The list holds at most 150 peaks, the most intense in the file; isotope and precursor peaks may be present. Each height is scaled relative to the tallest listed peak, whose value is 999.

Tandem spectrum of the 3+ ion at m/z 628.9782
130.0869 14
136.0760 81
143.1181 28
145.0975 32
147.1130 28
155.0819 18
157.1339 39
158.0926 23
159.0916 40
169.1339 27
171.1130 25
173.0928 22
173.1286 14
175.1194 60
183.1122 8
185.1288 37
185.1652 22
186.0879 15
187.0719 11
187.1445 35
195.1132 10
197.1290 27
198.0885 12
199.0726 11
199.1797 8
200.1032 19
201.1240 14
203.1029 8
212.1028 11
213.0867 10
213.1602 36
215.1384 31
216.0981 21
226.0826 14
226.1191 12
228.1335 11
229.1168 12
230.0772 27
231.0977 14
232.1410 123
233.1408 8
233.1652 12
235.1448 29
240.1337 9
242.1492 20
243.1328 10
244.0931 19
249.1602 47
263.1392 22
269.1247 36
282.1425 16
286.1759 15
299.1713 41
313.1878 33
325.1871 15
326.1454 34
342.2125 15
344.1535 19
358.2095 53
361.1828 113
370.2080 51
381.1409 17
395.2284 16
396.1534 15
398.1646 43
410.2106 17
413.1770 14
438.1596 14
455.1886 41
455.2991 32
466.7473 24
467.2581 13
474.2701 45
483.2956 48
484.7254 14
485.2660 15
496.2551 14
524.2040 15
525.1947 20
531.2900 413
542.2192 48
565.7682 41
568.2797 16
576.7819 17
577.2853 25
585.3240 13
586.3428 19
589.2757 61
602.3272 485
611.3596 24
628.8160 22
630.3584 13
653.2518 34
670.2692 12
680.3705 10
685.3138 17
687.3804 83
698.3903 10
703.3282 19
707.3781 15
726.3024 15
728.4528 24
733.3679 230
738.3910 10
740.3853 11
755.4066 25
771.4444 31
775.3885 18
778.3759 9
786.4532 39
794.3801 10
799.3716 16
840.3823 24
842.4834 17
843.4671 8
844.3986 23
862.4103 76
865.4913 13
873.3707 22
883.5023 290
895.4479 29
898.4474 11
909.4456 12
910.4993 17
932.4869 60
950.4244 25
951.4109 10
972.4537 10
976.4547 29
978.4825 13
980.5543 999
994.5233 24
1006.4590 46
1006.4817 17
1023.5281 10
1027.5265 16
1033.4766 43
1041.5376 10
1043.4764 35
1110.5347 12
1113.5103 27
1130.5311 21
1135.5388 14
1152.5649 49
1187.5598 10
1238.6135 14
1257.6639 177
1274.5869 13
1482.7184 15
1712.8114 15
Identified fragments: y1 = 175.1194; y2 = 232.1410; y3 = 361.1828; y4 = 474.2701; y5 = 531.2900; y6 = 602.3272; y7 = 733.3679; y8 = 862.4103; y9 = 976.4547; y10 = 1033.4766; y11 = 1130.5311; y11++ = 565.7682; y12 = 1187.5598; y13 = 1274.5869; b2 = 185.1288; b3 = 313.1878; b4 = 370.2080; b5 = 483.2956; b7 = 698.3903; b8 = 755.4066; b11 = 1023.5281; b12 = 1152.5649; y1-NH3 = 158.0926; y3-NH3 = 344.1535; y8-H2O = 844.3986; y11-NH3 = 1113.5103; b7-H2O = 680.3705; b12-NH3 = 1135.5388; a2 = 157.1339; a4 = 342.2125; a5 = 455.2991; int GPG = 212.1028; int AGI = 242.1492; int PGN = 269.1247; int QGL = 299.1713; int GPGN = 326.1454
Best hit: LAQGLQSGPGNEMAGIEGR
Certainty: 0.99
Modified residues: none
Monoisotopic mass: 1883.9160 Da
Matched intensity: 38%
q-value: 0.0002
Protein match: Uncharacterized protein (SMACR_03939, A0A8S9A350)
Location: 251-269
Taxon: Sordaria macrospora
Order not fixed by the main ion series: L1-A2

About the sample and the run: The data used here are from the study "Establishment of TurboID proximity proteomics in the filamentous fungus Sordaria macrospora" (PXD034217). The sample material stems from Sordaria macrospora. Experimental condition: material: mycelium; medium: Sordaria Westergaard's medium with 50 nM biotin and 40 mg/L arginine; time: 4 days growth; treatment: biotin boost 10 µM, 30 min; extract: biotin affinity purification (Strep-Tactin). Proteolytic enzyme: trypsin. MS/MS acquired on Q Exactive HF. Fragment m/z values are singly charged equivalents where a charge could be assigned, and as recorded otherwise.